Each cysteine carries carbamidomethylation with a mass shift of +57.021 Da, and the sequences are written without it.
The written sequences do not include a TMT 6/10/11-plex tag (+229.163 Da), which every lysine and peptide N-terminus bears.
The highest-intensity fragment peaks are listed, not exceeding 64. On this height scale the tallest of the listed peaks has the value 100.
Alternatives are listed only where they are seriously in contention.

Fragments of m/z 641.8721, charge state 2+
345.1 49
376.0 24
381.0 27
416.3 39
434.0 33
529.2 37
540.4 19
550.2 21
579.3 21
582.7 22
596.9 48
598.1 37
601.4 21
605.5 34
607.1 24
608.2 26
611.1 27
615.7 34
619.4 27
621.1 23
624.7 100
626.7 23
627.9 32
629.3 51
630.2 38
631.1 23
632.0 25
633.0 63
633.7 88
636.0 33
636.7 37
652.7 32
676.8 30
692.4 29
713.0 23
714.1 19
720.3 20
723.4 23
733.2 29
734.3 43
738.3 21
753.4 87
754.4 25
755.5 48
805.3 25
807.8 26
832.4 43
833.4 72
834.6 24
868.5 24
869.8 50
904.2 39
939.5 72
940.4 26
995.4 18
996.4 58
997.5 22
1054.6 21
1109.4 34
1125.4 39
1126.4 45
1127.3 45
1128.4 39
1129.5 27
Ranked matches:
  DALFGVYIR [highly likely, 90%]
Molecular formula: C58[13C]4H96N13[15N]O15
Calculated monoisotopic mass: 1281.7284 Da
Matched intensity: 14%
Bonds covered: 7 of 8
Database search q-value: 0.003
Measured neutral mass: 1281.730 Da
Residues the ladder does not order: I8-R9
Marked peaks:
345.1,b1
416.3,b2
529.2,b3
550.2,y4
607.1,y5
633.0,p-H2O++
733.2,b5
832.4,b6
995.4,b7

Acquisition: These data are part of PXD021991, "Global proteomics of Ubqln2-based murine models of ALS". Species listed for the study: Homo sapiens and Mus musculus. Recorded for this sample: material: hippocampus; tmt channels: Ubqln2 knockout and wild type littermates mixed; method: TMT10-plex SPS-MS3, Orbitrap Fusion; fraction: 3. Cleaved with trypsin. Fragmentation = CID. Expect fragment mass errors of up to 0.5 m/z.